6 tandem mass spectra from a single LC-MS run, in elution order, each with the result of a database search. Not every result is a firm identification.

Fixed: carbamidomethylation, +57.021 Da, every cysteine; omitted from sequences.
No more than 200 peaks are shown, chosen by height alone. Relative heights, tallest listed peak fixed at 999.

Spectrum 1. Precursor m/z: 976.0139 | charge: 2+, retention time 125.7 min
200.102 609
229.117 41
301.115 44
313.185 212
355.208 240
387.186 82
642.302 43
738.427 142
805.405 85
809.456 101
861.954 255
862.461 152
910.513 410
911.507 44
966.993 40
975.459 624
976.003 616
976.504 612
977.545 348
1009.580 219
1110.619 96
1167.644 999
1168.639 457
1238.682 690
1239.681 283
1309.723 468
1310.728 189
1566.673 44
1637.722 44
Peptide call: LDLN(+0.98)GQAAGTVTAAQALHAK [90%]; else LDLNGQ(+0.98)AAGTVTAAQALHAK [5%]
Elemental formula: C83H139N25O29; Monoisotopic mass: 1950.0171 Da; Backbone bonds with an ion: 11 of 19; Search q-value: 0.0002; Source protein: ProQ/FinO domain-containing protein (PP_2182, Q88KV7); Precursor neutral mass: 1950.013 Da
Peaks accounted for for the leading candidate: 200.10 QA internal, 229.12 b2, 301.12 N(+0.98)GQ internal, 313.19 QAL internal, 355.21 y3, 642.30 b6, 738.43 y7, 805.41 y17++, 809.46 y8, 861.95 y18++, 862.46 y18++ isotope, 910.51 y9, 966.99 parent-H2O++, 1009.58 y10, 1110.62 y11, 1167.64 y12, 1168.64 y12 isotope, 1238.68 y13, 1239.68 y13 isotope, 1309.72 y14, 1310.73 y14 isotope

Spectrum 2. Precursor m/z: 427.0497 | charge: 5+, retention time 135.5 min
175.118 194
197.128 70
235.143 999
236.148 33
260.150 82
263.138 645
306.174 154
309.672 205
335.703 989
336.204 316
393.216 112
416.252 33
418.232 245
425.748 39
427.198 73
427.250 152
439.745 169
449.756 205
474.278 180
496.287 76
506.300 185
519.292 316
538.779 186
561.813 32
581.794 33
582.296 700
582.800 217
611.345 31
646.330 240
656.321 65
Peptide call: LGSHKGNLALQIIDPIERR with an M+1 precursor [90%]
Elemental formula: C93H160N30O27; Monoisotopic mass: 2129.2069 Da; Backbone bonds with an ion: 7 of 18; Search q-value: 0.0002; Source protein: Flagellar motor switch protein FliM (fliM, Q88EU5); Precursor neutral mass: 2130.212 Da (M+1 peak)
Peaks accounted for: 175.12 y1, 335.70 y5++, 336.20 y5++ isotope, 393.22 y6++, 439.75 b9++, 449.76 y7++, 496.29 b10++, 506.30 y8++, 561.81 y9-NH3++

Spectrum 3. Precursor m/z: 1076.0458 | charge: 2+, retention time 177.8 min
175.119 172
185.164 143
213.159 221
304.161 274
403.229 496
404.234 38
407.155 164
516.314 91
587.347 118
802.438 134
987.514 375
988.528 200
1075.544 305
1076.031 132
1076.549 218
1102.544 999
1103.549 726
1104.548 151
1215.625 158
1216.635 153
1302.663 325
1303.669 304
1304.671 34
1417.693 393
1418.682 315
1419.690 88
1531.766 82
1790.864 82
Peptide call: VLFGSDLDSLNGQSEAIVER with an M+2 precursor [99%]
Elemental formula: C92H149N25O34; Monoisotopic mass: 2148.0699 Da; Backbone bonds with an ion: 10 of 19; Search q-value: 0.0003; Source protein: OmpA family protein (M8C81_24620, A0AAW5HN87); Precursor neutral mass: 2150.077 Da (M+2 peak)
Peaks accounted for: 175.12 y1, 185.16 a2, 213.16 b2, 304.16 y2, 403.23 y3, 404.23 y3 isotope, 407.16 FGSD internal, 516.31 y4, 587.35 y5, 1102.54 y10, 1103.55 y10 isotope, 1104.55 y10 2nd isotope, 1215.63 y11, 1216.64 y11 isotope, 1302.66 y12, 1303.67 y12 isotope, 1304.67 y12 2nd isotope, 1417.69 y13

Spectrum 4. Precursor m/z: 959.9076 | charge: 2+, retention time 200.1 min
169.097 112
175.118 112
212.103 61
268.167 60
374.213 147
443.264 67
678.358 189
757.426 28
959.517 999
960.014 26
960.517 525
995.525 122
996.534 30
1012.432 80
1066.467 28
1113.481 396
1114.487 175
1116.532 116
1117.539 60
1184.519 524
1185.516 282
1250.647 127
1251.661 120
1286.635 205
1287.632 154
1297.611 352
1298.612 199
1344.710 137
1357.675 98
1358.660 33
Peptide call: DGEDGFLATTEEEWYR with an M+1 precursor [90%]
Elemental formula: C84H116N20O32; Monoisotopic mass: 1916.8065 Da; Backbone bonds with an ion: 5 of 15; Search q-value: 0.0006; Source protein: Glycosyl transferase (PP_1786, Q88LZ0); Precursor neutral mass: 1917.801 Da (M+1 peak)
Peaks accounted for: 175.12 y1, 1012.43 y7, 1113.48 y8, 1114.49 y8 isotope, 1184.52 y9, 1185.52 y9 isotope, 1297.61 y10, 1298.61 y10 isotope

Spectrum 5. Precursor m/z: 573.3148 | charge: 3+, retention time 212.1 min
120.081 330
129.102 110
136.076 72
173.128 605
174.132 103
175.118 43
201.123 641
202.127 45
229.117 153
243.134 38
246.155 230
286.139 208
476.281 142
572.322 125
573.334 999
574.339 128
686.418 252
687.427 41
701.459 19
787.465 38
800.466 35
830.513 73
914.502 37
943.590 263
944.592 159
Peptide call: DLGVFTGLNNPLTVTR with an M+1 precursor [50%]; else DLGVFASLNNPLTVTR with an M+1 precursor [40%]
Precursor neutral mass: 1716.923 Da (M+1 peak)
Peaks accounted for for the leading candidate: 120.08 imm(F), 175.12 y1, 201.12 a2, 202.13 a2 isotope, 229.12 b2, 286.14 b3, 476.28 y4, 686.42 y6, 687.43 y6 isotope, 800.47 y7, 914.50 y8

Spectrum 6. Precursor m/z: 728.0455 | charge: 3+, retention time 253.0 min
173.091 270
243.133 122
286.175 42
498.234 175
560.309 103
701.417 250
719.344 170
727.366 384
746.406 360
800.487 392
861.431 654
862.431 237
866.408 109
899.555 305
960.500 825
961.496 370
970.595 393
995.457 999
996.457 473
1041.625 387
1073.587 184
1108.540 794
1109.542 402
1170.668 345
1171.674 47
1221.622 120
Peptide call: TRAEGFGFELIVDSVDNLAK with an M+1 precursor [80%]; else TRAEGFGFELIVDSLDNLGK with an M+1 precursor [5%]
Precursor neutral mass: 2181.115 Da (M+1 peak)
Peaks accounted for for the leading candidate: 243.13 EL internal, 498.23 b9++, 560.31 y5, 719.34 b7, 746.41 y7, 861.43 y8, 862.43 y8 isotope, 866.41 b8, 960.50 y9, 961.50 y9 isotope, 995.46 b9, 996.46 b9 isotope, 1073.59 y10, 1108.54 b10, 1109.54 b10 isotope, 1221.62 b11

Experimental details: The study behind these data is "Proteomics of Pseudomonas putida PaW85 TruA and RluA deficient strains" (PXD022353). The sample material stems from Pseudomonas putida KT2440. Recorded for this sample: strain: PaW85 (KT2440 isogenic); material: whole cells; genotype: rluA deletion; medium: M9 glucose + casamino acids; time: mid-log phase. Proteolysis: trypsin. Run on LTQ Orbitrap XL.